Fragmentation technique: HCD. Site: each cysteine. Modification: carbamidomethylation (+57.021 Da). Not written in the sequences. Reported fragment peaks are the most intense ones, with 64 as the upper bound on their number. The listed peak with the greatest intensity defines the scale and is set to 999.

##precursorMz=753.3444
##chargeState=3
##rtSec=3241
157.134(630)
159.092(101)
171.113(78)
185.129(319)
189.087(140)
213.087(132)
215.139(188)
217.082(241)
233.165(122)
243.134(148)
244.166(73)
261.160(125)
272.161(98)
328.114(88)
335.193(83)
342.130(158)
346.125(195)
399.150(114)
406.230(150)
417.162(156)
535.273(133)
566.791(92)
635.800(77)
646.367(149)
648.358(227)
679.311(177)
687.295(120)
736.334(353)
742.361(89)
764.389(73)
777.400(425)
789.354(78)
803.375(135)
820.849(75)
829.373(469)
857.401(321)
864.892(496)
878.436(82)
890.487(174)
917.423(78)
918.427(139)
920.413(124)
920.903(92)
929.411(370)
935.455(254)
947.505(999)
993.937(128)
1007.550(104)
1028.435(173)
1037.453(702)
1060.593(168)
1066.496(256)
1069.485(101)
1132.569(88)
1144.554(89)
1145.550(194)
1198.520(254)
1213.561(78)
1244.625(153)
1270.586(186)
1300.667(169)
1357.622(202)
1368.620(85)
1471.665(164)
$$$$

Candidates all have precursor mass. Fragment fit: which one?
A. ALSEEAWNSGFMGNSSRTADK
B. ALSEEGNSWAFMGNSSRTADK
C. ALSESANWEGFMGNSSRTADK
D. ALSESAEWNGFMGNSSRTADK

A, sequence ALSEEAWNSGFMGNSSRTADK.

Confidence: almost certain
Interpreted peaks: [(1037.453, "y19++"), (157.134, "a2"), (864.892, "y16++"), (829.373, "y15++"), (929.411, "y17++"), (736.334, "y14++"), (185.129, "b2"), (1066.496, "y10"), (935.455, "y9"), (217.082, "internal SE"), (1357.622, "y13"), (346.125, "internal SEE"), (1270.586, "y12"), (679.311, "y13++"), (1028.435, "b10-NH3"), (1471.665, "y14"), (417.162, "internal SEEA"), (189.087, "internal SE-CO"), (918.427, "y9-NH3"), (993.937, "y18++"), (920.413, "y17-H2O++"), (159.092, "imm. W"), (272.161, "b3"), (920.903, "y17-NH3++"), (328.114, "internal SEE-H2O"), (878.436, "y8"), (1213.561, "y11"), (635.800, "y12++"), (764.389, "y7"), (244.166, "a3")]
Further peaks fit a co-eluting peptide: AVKEEGQDPDEIGIELEATSK/3 at m/z 753.37, with b2 171.113, y3 335.193, y4 406.230, y5 535.273, y6 648.358, y7 777.400, b8 857.401, y8 890.487, y9 947.505, y10 1060.593, b10 1069.485, b11 1198.520, b13 1368.620